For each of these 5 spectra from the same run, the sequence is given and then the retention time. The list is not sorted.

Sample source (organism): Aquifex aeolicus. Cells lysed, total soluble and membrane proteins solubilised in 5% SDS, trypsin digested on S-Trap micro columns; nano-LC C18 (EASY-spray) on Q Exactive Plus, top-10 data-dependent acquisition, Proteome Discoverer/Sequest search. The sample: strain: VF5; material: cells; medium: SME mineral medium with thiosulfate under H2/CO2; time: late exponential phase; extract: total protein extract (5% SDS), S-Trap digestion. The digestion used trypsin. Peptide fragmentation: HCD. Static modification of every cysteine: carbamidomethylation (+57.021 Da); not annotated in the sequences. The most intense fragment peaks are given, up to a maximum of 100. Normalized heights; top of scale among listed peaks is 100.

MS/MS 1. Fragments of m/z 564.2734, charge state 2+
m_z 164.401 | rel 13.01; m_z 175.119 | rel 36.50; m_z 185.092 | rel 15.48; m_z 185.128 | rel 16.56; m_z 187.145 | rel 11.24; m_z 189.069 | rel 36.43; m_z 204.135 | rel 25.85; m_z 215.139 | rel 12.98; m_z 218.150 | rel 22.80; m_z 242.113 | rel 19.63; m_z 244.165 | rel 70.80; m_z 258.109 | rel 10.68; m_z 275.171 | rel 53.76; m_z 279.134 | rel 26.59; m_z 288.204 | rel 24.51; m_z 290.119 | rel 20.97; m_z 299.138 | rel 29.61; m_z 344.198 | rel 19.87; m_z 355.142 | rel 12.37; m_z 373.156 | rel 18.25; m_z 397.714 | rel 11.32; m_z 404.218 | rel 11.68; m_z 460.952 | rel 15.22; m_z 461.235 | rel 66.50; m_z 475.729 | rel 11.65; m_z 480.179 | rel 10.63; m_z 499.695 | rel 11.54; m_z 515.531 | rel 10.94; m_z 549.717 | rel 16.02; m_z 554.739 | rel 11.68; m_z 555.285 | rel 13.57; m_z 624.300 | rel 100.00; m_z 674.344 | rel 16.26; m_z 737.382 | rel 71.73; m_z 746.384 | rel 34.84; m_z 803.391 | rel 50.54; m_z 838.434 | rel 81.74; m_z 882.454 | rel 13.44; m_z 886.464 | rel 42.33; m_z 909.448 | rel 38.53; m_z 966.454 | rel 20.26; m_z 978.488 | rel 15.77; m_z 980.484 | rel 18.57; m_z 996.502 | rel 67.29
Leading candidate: MGTTLYGEAGK
Reliability: 99%
Peak identities: int. TL-CO 187.145 | b2 189.069 | y2 204.135 | int. TL 215.139 | int. GEA 258.109 | y3 275.171 | b3 290.119 | b4-H2O 373.156 | y4 404.218 | y5 461.235 | y6 624.300 | y7 737.382 | y8 838.434 | y10-H2O 978.488 | y10 996.502
Recorded at 51.2 min

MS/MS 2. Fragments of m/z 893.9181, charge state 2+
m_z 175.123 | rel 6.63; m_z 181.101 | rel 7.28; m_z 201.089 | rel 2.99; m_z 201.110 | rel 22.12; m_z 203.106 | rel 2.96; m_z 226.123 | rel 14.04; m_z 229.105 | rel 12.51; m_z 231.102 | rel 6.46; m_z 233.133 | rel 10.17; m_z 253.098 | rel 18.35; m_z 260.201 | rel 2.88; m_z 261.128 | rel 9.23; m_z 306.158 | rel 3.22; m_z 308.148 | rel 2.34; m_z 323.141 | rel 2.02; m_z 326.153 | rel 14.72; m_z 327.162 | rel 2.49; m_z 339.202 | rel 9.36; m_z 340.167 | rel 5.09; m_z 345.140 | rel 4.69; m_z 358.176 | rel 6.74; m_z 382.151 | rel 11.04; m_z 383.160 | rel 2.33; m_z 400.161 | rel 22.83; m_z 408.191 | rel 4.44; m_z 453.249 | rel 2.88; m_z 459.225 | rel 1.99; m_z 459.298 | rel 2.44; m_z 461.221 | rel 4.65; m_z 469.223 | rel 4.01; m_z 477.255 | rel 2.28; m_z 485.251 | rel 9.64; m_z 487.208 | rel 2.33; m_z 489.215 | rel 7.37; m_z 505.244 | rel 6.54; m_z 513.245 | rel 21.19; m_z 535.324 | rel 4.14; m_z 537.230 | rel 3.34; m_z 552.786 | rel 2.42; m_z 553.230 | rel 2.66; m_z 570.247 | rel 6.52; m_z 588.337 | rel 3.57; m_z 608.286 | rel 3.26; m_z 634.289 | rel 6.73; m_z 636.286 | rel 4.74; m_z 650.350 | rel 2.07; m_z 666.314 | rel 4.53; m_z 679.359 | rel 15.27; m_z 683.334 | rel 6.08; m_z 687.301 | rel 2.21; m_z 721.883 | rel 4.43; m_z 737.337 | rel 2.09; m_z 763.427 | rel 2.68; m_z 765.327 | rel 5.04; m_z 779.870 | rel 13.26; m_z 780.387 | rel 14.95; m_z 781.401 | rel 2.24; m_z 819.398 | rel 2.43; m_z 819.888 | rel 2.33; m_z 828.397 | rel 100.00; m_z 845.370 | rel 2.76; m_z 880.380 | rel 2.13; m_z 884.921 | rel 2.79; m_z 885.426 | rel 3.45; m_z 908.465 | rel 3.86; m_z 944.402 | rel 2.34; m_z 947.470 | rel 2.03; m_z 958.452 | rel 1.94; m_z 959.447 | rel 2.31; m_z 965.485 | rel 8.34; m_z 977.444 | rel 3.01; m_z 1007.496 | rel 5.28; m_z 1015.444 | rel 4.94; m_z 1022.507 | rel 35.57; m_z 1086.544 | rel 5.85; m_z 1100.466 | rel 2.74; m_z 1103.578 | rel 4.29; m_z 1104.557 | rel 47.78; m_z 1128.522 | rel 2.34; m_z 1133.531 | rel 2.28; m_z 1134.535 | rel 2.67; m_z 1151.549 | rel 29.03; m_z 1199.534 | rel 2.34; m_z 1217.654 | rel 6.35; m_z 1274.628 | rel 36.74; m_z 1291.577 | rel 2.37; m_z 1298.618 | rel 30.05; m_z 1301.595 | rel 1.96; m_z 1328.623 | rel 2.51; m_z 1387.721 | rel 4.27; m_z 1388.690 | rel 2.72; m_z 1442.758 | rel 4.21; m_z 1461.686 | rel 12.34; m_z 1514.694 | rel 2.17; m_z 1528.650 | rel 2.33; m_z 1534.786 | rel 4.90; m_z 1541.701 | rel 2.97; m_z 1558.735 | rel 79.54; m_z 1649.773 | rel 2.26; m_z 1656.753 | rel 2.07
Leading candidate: MPPYFEGGQTPLYMR
Reliability: 99%
Peak identities: y2 306.158 | b3 326.153 | int. PPY 358.176 | int. PYF 408.191 | a4 461.221 | y3 469.223 | b4 489.215 | int. PPYF 505.244 | int. PYFE 537.230 | a5 608.286 | int. PPYFE 634.289 | b5 636.286 | y5 679.359 | b6 765.327 | y13^2+ 779.870 | y14-H2O^2+ 819.398 | y14-NH3^2+ 819.888 | y14^2+ 828.397 | y7 908.465 | y8-H2O 947.470 | y8 965.485 | y9 1022.507 | y10-H2O 1133.531 | y10-H2O 13C 1134.535 | y10 1151.549 | y11 1298.618 | b12-NH3 1301.595 | y12 1461.686 | y13-NH3 1541.701 | y13 1558.735
Likely co-fragmented peptide: TENPQLPNELDFQLK, charge 2, m/z 893.45; its peaks: b3 345.140 | y4 535.324 | b5 570.247 | y5 650.350 | b6 683.334 | b7 780.387 | y9 1103.578
Recorded at 126.5 min

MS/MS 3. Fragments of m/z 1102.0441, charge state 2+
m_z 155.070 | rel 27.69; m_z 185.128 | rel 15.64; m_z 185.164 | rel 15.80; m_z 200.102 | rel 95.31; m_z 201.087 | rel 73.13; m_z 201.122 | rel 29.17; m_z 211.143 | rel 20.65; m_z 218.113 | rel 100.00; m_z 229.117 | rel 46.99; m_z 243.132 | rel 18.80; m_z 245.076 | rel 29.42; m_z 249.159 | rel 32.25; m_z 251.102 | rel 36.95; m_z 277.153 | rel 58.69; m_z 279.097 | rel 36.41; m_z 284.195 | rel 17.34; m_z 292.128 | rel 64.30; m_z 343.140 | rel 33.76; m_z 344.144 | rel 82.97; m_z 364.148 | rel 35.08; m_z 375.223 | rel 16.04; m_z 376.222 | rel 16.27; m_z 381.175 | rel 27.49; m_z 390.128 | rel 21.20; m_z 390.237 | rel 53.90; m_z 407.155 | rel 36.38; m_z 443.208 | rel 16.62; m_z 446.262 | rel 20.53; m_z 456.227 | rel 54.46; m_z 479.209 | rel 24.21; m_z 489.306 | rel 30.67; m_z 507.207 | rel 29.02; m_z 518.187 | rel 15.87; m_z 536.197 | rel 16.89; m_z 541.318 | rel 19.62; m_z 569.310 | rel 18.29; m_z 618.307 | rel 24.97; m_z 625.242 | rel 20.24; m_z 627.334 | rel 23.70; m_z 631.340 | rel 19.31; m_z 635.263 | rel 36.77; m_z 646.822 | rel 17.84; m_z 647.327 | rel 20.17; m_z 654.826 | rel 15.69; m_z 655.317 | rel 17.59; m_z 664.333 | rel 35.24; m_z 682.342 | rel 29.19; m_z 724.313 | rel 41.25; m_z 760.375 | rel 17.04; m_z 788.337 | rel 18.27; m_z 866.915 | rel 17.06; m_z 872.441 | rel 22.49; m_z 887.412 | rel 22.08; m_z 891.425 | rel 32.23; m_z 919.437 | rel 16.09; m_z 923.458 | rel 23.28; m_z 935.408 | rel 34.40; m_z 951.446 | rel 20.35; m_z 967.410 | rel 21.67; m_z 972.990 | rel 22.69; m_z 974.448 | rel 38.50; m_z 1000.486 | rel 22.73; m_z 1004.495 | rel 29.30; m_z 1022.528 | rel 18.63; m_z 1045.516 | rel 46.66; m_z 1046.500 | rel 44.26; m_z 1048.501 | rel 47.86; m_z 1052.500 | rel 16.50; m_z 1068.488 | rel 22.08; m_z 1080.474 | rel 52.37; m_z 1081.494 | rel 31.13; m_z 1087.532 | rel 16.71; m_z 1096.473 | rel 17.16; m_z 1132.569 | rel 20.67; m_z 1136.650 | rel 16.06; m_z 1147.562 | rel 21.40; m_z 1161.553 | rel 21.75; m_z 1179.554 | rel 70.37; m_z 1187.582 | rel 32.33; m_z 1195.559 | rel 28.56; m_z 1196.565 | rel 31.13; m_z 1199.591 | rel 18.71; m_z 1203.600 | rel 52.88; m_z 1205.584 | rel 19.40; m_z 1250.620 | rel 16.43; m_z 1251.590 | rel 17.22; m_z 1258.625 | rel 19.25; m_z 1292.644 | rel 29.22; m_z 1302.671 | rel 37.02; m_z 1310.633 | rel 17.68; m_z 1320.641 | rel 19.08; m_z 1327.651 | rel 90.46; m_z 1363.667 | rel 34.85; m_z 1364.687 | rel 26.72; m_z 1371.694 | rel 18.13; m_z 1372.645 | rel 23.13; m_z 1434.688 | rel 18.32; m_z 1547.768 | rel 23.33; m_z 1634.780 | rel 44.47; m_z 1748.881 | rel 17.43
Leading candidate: IPGGMISNMVAQLMEANALDK
Reliability: 99%
Peak identities: b2 211.143 | y3 375.223 | y4 446.262 | b5 456.227 | a6 541.318 | b6 569.310 | y6 631.340 | y7 760.375 | y8 891.425 | b10 1000.486 | y9 1004.495 | y20^2+ 1045.516 | y10 1132.569 | b12 1199.591 | y11 1203.600 | y12 1302.671 | y14 1547.768 | y15 1634.780
Recorded at 142.0 min

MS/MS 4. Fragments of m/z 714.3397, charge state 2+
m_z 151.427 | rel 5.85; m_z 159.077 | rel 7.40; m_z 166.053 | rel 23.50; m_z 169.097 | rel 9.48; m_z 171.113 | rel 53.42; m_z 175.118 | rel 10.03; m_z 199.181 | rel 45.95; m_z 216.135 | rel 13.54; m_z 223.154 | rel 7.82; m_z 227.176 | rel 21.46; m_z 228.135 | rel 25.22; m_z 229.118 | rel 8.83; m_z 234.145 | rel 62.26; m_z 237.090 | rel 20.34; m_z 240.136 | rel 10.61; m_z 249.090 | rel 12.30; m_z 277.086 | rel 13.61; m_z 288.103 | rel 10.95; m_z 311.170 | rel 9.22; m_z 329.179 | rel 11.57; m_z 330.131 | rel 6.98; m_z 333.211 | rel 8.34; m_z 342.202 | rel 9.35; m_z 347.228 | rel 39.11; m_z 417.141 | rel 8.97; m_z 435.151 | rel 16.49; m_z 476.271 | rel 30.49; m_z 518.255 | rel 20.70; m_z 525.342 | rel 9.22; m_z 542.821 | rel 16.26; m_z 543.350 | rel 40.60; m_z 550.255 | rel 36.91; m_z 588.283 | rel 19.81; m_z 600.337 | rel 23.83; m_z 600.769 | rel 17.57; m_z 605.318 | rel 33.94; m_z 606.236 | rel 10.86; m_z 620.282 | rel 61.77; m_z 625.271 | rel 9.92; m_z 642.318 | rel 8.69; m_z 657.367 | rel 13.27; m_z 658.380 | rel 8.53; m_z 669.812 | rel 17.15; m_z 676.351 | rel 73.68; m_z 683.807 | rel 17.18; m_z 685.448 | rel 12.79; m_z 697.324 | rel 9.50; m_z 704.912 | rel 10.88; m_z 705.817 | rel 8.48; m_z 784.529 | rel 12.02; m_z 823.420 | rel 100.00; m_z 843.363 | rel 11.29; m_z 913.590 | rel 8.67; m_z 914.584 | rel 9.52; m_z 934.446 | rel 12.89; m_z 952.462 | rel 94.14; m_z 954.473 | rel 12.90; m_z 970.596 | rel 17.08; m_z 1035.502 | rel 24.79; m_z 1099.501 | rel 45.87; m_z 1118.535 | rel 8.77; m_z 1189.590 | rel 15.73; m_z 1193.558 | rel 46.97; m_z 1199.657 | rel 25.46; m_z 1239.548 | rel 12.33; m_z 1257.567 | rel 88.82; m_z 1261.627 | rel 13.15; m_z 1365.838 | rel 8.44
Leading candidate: AVGTM(+15.99)EFAEEISK
Reliability: 99%
Peak identities: int. GT 159.077 | b2 171.113 | y2-H2O 216.135 | b3 228.135 | y2 234.145 | int. TM(+15.99) 249.090 | int. M(+15.99)E 277.086 | b4-H2O 311.170 | b4 329.179 | int. AEE 330.131 | y3 347.228 | int. GTM(+15.99)E 435.151 | y4 476.271 | y9-CH4SO^2+ 518.255 | y9^2+ 550.255 | y5-NH3 588.283 | y5 605.318 | y11-H2O^2+ 620.282 | y12-H2O^2+ 669.812 | y6 676.351 | y7 823.420 | y8-H2O 934.446 | y8 952.462 | y9-CH4SO 1035.502 | y9 1099.501 | y11-H2O 1239.548 | y11 1257.567
Likely co-fragmented peptide: LLDNGELKPLSVK, charge 2, m/z 713.42; its peaks: b2 227.176 | y3 333.211 | b3 342.202 | y5 543.350 | y7 784.529 | y9 970.596 | y11 1199.657
Recorded at 85.5 min

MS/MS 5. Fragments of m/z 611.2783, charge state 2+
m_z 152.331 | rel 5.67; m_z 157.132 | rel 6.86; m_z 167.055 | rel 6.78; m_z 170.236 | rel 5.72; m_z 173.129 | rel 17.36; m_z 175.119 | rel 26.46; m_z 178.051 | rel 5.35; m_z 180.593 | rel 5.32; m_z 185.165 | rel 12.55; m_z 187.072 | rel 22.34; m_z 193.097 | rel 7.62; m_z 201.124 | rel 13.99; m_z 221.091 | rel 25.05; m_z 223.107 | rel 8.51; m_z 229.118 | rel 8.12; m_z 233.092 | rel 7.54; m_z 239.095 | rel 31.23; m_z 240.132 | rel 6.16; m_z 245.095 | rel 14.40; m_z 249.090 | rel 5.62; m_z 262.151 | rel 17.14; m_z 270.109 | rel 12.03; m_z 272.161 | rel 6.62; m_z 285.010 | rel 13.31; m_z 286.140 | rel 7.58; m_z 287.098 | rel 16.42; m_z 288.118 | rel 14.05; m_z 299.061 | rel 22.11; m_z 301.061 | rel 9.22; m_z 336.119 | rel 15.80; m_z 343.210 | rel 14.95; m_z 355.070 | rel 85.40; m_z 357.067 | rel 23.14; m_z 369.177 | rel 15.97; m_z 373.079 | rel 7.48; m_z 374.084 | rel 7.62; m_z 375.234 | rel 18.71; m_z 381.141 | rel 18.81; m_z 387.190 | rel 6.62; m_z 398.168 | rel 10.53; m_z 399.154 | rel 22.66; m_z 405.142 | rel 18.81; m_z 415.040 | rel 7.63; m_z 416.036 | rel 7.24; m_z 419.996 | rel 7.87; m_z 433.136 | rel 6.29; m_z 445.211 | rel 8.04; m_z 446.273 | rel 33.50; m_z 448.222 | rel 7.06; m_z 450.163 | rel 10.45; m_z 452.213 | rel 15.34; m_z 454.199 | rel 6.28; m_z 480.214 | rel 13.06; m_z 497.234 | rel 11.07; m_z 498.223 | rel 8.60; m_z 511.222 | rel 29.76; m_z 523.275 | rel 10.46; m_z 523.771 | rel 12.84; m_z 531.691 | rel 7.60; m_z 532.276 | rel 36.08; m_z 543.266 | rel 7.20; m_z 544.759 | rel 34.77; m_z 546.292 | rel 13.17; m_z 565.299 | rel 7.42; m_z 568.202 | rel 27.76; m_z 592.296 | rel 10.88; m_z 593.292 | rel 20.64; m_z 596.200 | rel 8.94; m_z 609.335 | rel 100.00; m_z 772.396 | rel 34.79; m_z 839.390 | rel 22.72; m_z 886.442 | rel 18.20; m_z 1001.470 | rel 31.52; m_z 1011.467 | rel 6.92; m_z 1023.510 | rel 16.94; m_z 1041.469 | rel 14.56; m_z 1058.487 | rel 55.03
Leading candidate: YGDNYYALSR
Reliability: 99%
Peak identities: y1 175.119 | a2 193.097 | b2 221.091 | y2 262.151 | int. ALS 272.161 | int. GDN 287.098 | b3 336.119 | y3 375.234 | int. YYA 398.168 | b4-NH3 433.136 | y4 446.273 | b4 450.163 | b5-NH3 596.200 | y5 609.335 | y6 772.396 | y7 886.442 | y8 1001.470 | y9-NH3 1041.469 | y9 1058.487
Recorded at 72.0 min